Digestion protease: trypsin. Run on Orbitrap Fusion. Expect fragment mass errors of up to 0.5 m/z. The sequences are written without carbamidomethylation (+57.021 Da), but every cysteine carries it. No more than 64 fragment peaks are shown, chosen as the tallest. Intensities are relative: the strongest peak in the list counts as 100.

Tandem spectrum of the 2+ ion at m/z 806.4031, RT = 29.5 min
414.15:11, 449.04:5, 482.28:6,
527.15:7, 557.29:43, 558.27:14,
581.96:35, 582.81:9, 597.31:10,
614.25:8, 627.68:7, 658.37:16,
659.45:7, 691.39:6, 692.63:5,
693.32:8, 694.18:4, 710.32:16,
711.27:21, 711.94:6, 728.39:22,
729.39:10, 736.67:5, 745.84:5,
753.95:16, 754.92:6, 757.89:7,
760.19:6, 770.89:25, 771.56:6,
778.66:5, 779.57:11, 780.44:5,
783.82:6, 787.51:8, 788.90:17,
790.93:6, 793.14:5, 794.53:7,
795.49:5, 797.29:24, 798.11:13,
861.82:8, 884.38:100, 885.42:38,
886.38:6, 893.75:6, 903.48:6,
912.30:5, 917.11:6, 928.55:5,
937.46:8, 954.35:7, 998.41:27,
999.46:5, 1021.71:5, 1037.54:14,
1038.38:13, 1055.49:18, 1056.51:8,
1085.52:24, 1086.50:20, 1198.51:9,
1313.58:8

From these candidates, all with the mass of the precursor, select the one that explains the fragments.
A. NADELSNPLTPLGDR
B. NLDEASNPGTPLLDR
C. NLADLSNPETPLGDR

C; NLADLSNPETPLGDR.

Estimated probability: 99%
Assigned peaks: 414.15 [b4]; 527.15 [b5]; 557.29 [y5]; 558.27 [y5 iso1]; 597.31 [b6-NH3]; 614.25 [b6]; 658.37 [y6]; 659.45 [y6 iso1]; 710.32 [b7-H2O]; 711.27 [b7-NH3]; 728.39 [b7]; 729.39 [b7 iso1]; 787.51 [y7]; 797.29 [precursor-H2O^2]; 884.38 [y8]; 885.42 [y8 iso1]; 937.46 [b9-NH3]; 954.35 [b9]; 998.41 [y9]; 999.46 [y9 iso1]; 1037.54 [b10-H2O]; 1055.49 [b10]; 1056.51 [b10 iso1]; 1085.52 [y10]; 1086.50 [y10 iso1]; 1198.51 [y11]; 1313.58 [y12]